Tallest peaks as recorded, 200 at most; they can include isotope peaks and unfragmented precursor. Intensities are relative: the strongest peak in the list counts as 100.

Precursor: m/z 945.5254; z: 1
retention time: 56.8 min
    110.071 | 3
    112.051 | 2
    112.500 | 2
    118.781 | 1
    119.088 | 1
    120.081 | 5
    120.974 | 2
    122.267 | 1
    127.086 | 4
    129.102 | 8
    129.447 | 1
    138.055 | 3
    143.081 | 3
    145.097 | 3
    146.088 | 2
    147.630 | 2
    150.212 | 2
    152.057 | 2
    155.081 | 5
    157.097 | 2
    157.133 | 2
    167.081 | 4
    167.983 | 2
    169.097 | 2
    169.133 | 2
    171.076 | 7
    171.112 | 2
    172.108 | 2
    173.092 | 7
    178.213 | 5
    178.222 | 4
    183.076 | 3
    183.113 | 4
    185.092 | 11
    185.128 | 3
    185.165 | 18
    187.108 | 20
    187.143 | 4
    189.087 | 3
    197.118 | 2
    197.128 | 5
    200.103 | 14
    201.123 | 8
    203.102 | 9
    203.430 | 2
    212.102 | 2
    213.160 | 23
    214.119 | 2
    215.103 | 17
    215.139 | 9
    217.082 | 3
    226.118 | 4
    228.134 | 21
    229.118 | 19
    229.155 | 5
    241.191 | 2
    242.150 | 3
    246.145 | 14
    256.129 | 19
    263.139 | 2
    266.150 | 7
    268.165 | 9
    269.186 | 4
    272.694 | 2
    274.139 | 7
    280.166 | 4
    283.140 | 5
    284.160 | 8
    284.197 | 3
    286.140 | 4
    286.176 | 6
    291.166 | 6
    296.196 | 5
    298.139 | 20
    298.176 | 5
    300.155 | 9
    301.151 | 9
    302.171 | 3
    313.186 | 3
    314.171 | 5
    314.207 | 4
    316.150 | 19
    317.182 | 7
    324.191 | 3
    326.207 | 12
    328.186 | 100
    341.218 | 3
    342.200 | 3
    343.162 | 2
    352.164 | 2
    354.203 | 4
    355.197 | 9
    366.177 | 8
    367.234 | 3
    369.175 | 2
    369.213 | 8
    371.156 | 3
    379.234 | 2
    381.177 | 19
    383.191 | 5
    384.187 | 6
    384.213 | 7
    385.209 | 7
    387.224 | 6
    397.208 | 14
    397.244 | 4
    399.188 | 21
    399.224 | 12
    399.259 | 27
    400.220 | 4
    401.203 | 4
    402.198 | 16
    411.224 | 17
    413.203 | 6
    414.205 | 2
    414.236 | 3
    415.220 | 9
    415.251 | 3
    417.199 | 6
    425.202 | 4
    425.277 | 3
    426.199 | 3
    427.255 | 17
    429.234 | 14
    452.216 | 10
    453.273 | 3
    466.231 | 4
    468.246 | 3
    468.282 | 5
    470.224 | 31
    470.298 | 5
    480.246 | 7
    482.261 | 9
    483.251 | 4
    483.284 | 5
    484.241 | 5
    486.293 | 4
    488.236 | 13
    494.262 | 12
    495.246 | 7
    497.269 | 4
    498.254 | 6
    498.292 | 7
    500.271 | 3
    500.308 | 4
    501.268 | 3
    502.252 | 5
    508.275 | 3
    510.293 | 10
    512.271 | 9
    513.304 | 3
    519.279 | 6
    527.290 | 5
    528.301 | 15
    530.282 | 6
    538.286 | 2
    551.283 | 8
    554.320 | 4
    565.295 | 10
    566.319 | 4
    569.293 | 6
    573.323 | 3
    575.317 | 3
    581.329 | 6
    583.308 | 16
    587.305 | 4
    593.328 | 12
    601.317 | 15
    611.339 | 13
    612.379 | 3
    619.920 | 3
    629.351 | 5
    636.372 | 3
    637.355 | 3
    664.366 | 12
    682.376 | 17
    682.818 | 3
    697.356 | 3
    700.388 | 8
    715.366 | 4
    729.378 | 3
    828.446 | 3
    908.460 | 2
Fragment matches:
mz,ion
185.165,a2
213.160,b2
228.134,y2-H2O
246.145,y2
256.129,internal TTA-H2O
274.139,internal TTA
283.140,internal TAQ-H2O
284.160,internal VTT-H2O
298.139,internal DVT-H2O
301.151,internal TAQ
302.171,internal VTT
314.171,internal VDV
316.150,internal DVT
317.182,y3
328.186,b3
399.259,a4
400.220,y4-H2O
401.203,y4-NH3
402.198,internal TTAQ
415.220,internal VDVT
417.199,internal DVTT
427.255,b4
500.308,a5
501.268,y5-H2O
502.252,y5-NH3
510.293,b5-H2O
519.279,y5
528.301,b5
601.317,y6-NH3
611.339,b6-H2O
629.351,b6
682.376,b7-H2O
700.388,b7
715.366,y7-H2O
828.446,b8
ID: LVDVTTAQV
ID confidence: near certain
Mods: none
Molecular formula: C41H72N10O15
Calculated monoisotopic mass: 944.5179 Da
Precursor mass error: +0.3 ppm
Intensity explained: 36%
Cleavages seen: 7 of 8
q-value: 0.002
Protein match: D-glutamate cyclase, mitochondrial (DGLUCY, Q7Z3D6)
Species: Homo sapiens

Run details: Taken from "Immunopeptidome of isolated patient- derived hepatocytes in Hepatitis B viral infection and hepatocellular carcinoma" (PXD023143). This one is from Homo sapiens. Recorded for this sample: extract: HLA-I bound peptides (immunoprecipitation). Digestion protocol: none (no protease). The instrument was Orbitrap Fusion Lumos, and the fragmentation method was HCD.